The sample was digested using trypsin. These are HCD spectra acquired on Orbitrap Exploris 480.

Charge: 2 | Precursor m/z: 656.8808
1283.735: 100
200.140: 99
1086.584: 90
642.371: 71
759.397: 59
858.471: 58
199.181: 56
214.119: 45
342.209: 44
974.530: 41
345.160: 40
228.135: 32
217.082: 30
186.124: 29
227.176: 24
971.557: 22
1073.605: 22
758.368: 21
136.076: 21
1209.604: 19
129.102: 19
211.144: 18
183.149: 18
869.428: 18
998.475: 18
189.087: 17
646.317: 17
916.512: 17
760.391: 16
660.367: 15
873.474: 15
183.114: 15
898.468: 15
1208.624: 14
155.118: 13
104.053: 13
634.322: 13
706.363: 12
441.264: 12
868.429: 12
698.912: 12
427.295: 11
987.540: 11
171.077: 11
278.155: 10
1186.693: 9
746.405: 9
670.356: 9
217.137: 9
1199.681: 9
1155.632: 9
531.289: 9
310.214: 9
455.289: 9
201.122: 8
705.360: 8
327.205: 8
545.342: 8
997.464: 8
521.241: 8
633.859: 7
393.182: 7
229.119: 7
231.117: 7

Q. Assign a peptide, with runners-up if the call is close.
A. IIDIVLDRAN(+0.98)GL (fairly confident, 90%)

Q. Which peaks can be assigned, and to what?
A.
199.18: a2
227.18: b2
342.21: b3
427.30: a4
455.29: b4
531.29: y5
646.32: y6
759.40: y7
858.47: y8
971.56: y9
1086.58: y10
1199.68: y11

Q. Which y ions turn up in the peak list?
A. y5, y6, y7, y8, y9, y10 and y11.